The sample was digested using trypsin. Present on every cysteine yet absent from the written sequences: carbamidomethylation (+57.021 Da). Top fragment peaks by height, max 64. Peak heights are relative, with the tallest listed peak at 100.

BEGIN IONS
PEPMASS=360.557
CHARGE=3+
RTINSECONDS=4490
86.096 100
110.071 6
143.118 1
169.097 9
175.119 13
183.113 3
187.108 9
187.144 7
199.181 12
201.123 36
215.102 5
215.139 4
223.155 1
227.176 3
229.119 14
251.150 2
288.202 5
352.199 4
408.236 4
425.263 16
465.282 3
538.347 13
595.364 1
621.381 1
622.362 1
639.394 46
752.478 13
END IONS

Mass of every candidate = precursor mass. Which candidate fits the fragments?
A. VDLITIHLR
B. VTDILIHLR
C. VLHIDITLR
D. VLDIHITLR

VDLITIHLR, candidate A. Series b and y, matched ions: 7 for A, 5 for B, 2 for C and 4 for D.

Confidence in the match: 99%
Annotated peaks:
y1: 175.119
y2: 288.202
y3: 425.263
y4: 538.347
y5: 639.394
y6: 752.478
b2: 215.102
y3-NH3: 408.236
y5-H2O: 621.381
y5-NH3: 622.362
a2: 187.108
int(IT-CO): 187.144
int(LI-CO): 199.181
int(DL-CO): 201.123
int(IT): 215.139
int(IH-CO): 223.155
int(LI): 227.176
int(DL): 229.119
int(IH): 251.150
int(TIH): 352.199
int(ITIH): 465.282
imm(L/I): 86.096
imm(H): 110.071